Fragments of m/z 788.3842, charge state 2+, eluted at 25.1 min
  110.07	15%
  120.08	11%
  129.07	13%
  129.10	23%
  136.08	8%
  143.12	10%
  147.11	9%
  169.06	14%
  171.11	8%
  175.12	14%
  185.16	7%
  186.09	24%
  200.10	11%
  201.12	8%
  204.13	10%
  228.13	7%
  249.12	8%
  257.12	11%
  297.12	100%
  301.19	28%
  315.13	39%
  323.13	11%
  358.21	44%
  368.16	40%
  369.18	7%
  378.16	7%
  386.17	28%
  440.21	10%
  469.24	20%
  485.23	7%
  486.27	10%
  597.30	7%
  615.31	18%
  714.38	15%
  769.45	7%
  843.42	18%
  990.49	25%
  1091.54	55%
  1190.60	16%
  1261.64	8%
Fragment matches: nothing assigned
Putative peptide: no confident match
Neutral mass: 1574.754 Da

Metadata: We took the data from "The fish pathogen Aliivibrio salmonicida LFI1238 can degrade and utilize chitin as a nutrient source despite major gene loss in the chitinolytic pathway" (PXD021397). Taxonomy: Aliivibrio salmonicida LFI1238. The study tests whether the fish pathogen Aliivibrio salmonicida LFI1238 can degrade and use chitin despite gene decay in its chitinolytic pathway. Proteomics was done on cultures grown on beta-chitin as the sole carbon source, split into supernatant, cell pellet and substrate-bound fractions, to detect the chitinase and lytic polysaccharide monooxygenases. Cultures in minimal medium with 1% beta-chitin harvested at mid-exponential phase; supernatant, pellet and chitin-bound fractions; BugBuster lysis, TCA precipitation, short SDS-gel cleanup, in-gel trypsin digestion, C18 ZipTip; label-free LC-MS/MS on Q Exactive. Proteins were proteolysed with trypsin. Acquired on Q Exactive with HCD.